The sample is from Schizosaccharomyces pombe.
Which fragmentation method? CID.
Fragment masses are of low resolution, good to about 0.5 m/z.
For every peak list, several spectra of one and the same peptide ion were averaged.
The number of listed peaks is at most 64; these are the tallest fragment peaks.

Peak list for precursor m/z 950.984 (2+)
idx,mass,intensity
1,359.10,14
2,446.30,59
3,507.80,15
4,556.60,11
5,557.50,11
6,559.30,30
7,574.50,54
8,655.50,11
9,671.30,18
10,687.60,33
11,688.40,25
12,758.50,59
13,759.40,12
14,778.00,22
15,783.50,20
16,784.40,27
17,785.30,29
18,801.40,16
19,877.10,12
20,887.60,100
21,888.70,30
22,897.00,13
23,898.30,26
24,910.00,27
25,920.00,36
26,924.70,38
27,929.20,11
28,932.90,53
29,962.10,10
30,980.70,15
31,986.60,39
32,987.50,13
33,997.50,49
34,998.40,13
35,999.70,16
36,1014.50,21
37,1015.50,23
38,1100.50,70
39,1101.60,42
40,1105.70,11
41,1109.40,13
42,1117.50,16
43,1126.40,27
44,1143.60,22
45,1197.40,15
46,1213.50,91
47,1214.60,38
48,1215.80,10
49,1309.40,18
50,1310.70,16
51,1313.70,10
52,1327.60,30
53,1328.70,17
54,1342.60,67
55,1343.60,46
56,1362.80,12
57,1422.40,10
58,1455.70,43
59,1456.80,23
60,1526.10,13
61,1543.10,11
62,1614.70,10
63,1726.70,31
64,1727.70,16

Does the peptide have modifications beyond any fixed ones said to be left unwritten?
No.

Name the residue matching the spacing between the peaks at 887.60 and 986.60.
With a residue mass of 99.07, valine (V) matches the gap of 99.00.

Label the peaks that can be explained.
359.10  y3 +ALR
574.50  y5 +QS
687.60  y6 +L
758.50  y7 +A
887.60  y8 +E
986.60  y9 +V
1100.50  y10 +N
1213.50  y11 +L
1342.60  y12 +E
559.30  b5
801.40  b7 +EL
1014.50  b9 +NV
1143.60  b10 +E
1327.60  b12 +AL
1726.70  b16
671.30  b6-NH3
783.50  b7-H2O
784.40  b7-NH3
898.30  b8-NH3
997.50  b9-NH3
1126.40  b10-NH3
1310.70  b12-NH3
446.30  y4 or b4
1455.70  y13 or b13
759.40  y7 isotope
888.70  y8 isotope
987.50  y9 isotope
998.40  b9-NH3 isotope
1101.60  y10 isotope
1328.70  b12 isotope
1343.60  y12 isotope
1727.70  b16 isotope

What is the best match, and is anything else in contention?
DTDNIELNVEALQSALR [99%]

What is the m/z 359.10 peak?
It is y3 at m/z 359.10: the last 3 residues (ALR), charge 1+.

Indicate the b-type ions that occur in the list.
b5, b7, b9, b10, b12 and b16.

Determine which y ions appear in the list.
y3, y5, y6, y7, y8, y9, y10, y11 and y12.

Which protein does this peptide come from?
Peroxide stress-activated histidine kinase mak3 (mak3, O74539), residues 736 to 752.